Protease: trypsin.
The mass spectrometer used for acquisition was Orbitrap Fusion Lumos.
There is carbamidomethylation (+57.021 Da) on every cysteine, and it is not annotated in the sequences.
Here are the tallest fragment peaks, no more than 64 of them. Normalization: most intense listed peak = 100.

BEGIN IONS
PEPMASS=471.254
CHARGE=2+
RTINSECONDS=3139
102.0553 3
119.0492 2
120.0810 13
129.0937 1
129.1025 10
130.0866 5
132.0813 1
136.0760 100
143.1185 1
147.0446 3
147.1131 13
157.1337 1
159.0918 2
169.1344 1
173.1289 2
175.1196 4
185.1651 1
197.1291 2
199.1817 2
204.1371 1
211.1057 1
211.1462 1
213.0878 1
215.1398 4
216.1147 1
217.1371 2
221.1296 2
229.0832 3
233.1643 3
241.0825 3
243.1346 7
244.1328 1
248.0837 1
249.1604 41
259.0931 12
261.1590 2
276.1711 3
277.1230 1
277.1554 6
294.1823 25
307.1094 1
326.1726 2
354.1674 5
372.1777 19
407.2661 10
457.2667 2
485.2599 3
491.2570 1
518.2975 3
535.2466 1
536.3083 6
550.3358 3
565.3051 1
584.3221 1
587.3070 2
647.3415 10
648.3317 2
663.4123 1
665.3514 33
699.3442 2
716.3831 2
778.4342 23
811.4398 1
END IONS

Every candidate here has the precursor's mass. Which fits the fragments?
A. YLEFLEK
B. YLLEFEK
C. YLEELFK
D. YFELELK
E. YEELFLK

C, peptide YLEELFK.

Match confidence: 99%
Annotation:
mz,ion
102.0553,imm. E
120.0810,imm. F
129.1025,y1-H2O
130.0866,y1-NH3
136.0760,imm. Y
147.1131,y1
215.1398,int. LE-CO
233.1643,int. LF-CO
241.0825,int. EE-H2O
243.1346,int. LE
249.1604,a2
259.0931,int. EE
261.1590,int. LF
276.1711,y2-H2O
277.1554,b2
294.1823,y2
354.1674,int. LEE-H2O
372.1777,int. LEE
407.2661,y3
485.2599,int. LEEL
518.2975,y4-H2O
535.2466,b4
536.3083,y4
647.3415,y5-H2O
648.3317,b5
665.3514,y5
778.4342,y6